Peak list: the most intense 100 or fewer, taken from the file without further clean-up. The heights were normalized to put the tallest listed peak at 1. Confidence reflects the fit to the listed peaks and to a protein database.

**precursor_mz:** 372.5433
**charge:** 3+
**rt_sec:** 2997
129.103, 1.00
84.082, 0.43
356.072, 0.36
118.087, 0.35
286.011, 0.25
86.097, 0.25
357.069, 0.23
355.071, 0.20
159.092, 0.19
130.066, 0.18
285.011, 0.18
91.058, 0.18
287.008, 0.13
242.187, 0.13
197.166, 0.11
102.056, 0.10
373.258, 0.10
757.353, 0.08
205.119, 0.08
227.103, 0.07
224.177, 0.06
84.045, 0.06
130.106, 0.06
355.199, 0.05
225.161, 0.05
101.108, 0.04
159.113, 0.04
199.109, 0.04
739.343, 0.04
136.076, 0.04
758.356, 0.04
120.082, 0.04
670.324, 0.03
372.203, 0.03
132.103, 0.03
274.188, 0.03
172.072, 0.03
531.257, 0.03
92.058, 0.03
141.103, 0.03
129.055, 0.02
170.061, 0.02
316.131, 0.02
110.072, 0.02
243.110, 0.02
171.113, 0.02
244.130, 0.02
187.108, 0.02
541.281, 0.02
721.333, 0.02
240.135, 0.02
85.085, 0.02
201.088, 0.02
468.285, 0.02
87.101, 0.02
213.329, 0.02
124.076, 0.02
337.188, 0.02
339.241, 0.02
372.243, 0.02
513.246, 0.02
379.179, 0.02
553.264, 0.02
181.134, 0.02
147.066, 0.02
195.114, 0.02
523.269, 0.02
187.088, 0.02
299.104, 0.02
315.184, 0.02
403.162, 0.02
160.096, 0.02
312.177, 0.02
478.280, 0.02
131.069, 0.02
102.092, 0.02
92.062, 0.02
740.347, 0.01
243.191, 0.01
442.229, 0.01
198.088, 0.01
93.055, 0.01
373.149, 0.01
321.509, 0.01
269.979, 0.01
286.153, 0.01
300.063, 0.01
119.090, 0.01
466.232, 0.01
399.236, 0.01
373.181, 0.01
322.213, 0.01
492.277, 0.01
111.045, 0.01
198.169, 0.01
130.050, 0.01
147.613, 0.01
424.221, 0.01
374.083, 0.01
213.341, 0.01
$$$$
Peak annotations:
- y1, 118.087
- y2, 205.119
- b2, 242.187
- b3, 339.241
- b4, 468.285
- y2-H2O, 187.108
- b2-H2O, 224.177
- b2-NH3, 225.161
- b3-NH3, 322.213
- a1, 101.108
- internal-PEK-H2O, 337.188
- internal-PEK, 355.199
- internal-WES, 403.162
- internal-KWES, 531.257
- internal-PEKW, 541.281
- internal-PEKWE, 670.324
- internal-PEKWES, 757.353
- immonium E-H2O, 84.045
- immonium K-NH3, 84.082
- immonium L/I, 86.097
- immonium E, 102.056
- immonium W, 159.092
- immonium K-NH3 isotope, 85.085
- immonium L/I isotope, 87.101
- y1 isotope, 119.090
- immonium W isotope, 160.096
- b2 isotope, 243.191
- internal-PEKWES isotope, 758.356
Putative peptide: KLPEKWESV
Confidence: 0.99
Modifications: none | Formula: C52H82N12O15 | Theoretical neutral mass: 1114.6023 Da | Precursor mass error: +5.2 ppm | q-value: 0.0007 | Source protein: Ribosomal L1 domain-containing protein 1 (RSL1D1, O76021) | Location: 240-248 | Species: Homo sapiens | Observed mass: 1114.608 Da

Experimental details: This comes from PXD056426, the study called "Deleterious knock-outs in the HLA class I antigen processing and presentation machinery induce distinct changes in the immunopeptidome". Derived from Homo sapiens. Sample details: strain: HAP1; material: cultured cells; extract: HLA class I immunopeptides (W6/32 immunoprecipitation). The workflow contained no protease digestion step. Which instrument and fragmentation? Q Exactive HF and HCD.